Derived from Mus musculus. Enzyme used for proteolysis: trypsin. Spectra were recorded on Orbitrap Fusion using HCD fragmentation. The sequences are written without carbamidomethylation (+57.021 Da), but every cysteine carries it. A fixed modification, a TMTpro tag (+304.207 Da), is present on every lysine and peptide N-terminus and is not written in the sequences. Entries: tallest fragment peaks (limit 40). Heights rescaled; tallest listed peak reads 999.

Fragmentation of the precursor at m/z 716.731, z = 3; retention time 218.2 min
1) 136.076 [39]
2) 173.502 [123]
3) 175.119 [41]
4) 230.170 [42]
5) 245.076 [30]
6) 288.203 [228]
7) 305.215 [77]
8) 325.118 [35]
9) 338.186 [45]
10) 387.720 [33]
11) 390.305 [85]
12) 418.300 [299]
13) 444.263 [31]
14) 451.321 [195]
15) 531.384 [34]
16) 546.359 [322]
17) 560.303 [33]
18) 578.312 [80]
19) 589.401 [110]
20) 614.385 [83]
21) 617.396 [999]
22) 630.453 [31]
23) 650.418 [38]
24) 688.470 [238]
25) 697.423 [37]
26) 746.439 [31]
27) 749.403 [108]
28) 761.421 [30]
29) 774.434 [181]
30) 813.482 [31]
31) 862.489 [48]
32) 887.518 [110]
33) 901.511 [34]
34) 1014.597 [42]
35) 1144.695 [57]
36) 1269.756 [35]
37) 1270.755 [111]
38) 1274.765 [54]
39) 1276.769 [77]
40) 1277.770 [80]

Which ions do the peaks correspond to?
136.08 → Y immonium
305.22 → whole tag
451.32 → y1
560.30 → b3-H2O
578.31 → b3
614.39 → y2
697.42 → y3-CH4SO
746.44 → a5
761.42 → y3
774.43 → b5
887.52 → b6

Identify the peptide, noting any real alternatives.
#1 EGSPVLLNCLM[+15.9949]YK [99%]

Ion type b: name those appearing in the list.
b3, b5 and b6.

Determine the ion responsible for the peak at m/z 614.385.
For m/z 614.385, the assignment is y2: the last 2 residues (YK), charge 1+.

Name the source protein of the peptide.
Dolichyl-diphosphooligosaccharide--protein glycosyltransferase subunit STT3A (Stt3a, P46978), residues 629 to 641.